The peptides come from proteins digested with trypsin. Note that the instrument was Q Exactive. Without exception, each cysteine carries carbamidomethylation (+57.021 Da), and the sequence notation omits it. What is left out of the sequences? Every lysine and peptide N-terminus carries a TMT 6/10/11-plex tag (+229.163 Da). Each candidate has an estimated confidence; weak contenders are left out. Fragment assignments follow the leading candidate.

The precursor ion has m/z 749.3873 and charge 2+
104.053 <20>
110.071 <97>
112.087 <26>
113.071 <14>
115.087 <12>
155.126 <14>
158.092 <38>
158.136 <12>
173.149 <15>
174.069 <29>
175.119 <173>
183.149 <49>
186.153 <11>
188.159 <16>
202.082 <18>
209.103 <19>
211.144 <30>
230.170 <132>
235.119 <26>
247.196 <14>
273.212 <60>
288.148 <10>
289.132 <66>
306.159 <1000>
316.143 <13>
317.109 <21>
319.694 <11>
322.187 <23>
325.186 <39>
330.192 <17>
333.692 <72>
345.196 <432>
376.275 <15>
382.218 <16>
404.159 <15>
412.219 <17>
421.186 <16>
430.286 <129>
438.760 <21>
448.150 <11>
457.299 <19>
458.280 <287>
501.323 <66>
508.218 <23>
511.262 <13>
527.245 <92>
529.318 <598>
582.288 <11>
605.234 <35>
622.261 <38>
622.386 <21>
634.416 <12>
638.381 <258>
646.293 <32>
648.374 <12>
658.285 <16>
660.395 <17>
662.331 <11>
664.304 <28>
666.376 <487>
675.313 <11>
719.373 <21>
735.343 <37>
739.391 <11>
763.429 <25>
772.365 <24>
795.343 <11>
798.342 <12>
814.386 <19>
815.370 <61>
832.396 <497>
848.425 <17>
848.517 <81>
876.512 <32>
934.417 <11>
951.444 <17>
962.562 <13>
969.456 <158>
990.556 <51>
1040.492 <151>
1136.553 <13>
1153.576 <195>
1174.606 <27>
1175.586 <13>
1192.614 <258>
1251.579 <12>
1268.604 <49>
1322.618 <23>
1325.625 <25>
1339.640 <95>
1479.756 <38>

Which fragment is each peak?
175.12 [y1 +R] | 306.16 [y2 +M] | 421.19 [y3 +D] | 508.22 [y4 +S] | 622.26 [y5 +N] | 735.34 [y6 +I] | 832.40 [y7 +P] | 969.46 [y8 +H] | 1040.49 [y9 +A] | 1153.58 [y10 +I] | 345.20 [b1 +D] | 458.28 [b2 +I] | 529.32 [b3 +A] | 666.38 [b4 +H] | 763.43 [b5 +P] | 382.22 [b5^2] | 876.51 [b6 +I] | 438.76 [b6^2] | 990.56 [b7 +N] | 1192.61 [b9 +SD] | 662.33 [b10^2 +M] | 158.09 [y1-NH3] | 288.15 [y2-H2O] | 289.13 [y2-NH3] | 404.16 [y3-NH3] | 605.23 [y5-NH3] | 814.39 [y7-H2O] | 815.37 [y7-NH3] | 951.44 [y8-H2O] | 1136.55 [y10-NH3] | 1174.61 [b9-H2O] | 1175.59 [b9-NH3] | 430.29 [a2] | 501.32 [a3] | 638.38 [a4] | 848.52 [a6] | 962.56 [a7] | 183.15 [PI-CO internal] | 202.08 [NS internal] | 209.10 [AH internal] | 211.14 [PI internal] | 235.12 [HP internal] | 317.11 [NSD internal] | 322.19 [IAH internal] | 325.19 [PIN internal] | 412.22 [PINS internal] | 448.15 [NSDM internal] | 527.25 [PINSD internal] | 658.29 [PINSDM internal] | 104.05 [immonium M] | 110.07 [immonium H] | 112.09 [immonium R-NH3] | 230.17 [whole tag]

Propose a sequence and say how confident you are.
  DIAHPINSDMR (0.99)

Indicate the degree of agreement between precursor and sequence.
Calculation gives m/z 749.3877, hence an error of -0.5 ppm.

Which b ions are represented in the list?
b1, b2, b3, b4, b5, b6, b7, b9 and b10.

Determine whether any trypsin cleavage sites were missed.
It has none.

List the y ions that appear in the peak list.
y1, y2, y3, y4, y5, y6, y7, y8, y9 and y10.